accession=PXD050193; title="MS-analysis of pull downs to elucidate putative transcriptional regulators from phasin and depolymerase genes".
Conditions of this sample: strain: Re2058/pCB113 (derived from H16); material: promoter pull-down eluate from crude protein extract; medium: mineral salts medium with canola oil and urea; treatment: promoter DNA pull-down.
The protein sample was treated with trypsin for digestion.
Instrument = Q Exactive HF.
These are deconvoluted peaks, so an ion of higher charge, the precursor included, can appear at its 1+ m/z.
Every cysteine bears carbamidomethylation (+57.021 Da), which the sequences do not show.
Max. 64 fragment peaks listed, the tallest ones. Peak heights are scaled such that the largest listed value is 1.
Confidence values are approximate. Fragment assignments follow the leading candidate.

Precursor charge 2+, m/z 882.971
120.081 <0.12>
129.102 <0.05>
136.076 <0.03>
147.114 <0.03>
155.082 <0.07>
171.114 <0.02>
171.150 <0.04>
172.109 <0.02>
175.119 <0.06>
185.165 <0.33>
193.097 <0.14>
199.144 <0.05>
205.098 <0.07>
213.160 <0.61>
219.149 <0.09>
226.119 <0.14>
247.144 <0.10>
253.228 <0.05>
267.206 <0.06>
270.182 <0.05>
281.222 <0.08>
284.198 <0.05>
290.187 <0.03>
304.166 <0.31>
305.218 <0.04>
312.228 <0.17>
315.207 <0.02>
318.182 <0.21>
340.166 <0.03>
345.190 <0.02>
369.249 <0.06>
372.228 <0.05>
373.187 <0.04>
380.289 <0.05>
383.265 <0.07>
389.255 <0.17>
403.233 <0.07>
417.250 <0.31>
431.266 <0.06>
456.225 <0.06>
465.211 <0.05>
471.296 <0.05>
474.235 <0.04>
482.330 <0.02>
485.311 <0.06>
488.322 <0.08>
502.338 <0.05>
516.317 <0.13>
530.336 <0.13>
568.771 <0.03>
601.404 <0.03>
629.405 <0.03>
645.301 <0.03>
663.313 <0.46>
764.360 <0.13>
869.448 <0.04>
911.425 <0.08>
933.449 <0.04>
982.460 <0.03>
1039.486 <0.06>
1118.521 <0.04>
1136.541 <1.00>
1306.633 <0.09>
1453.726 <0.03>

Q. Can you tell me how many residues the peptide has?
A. Number of residues: 17.

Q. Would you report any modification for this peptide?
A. Negative.

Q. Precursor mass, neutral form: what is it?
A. 1763.927 Da, which is the difference m/z − 1.00728 multiplied by 2.

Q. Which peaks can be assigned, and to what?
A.
147.114	y1 +K
465.211	y4 +CSA
663.313	y6 +PT
764.360	y7 +T
911.425	y8 +F
456.225	y8^2+
982.460	y9 +A
1039.486	y10 +G
1136.541	y11 +P
568.771	y11^2+
1306.633	y13 +GL
1453.726	y14 +F
213.160	b2 +IV
312.228	b3 +V
516.317	b5 +FG
629.405	b6 +L
129.102	y1-H2O
645.301	y6-H2O
1118.521	y11-H2O
185.165	a2
488.322	a5
601.404	a6
155.082	internal PG
171.114	internal GL
171.150	internal VV-CO
199.144	internal VV
205.098	internal FG
219.149	internal VF-CO
226.119	internal PGA
247.144	internal VF
304.166	internal VFG
318.182	internal FGL
373.187	internal PGAF
403.233	internal VVFG
417.250	internal VFGL
474.235	internal PGAFT
120.081	imm. F

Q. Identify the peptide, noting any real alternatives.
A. {"IVVFGLPGAFTPTCSAK": "99%"}

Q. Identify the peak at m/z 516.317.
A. The annotation at m/z 516.317 is b5, which stands for the first 5 residues (IVVFG), charge 1+.

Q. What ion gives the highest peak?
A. You are looking at y11 at m/z 1136.541, which corresponds to the last 11 residues (PGAFTPTCSAK), charge 1+.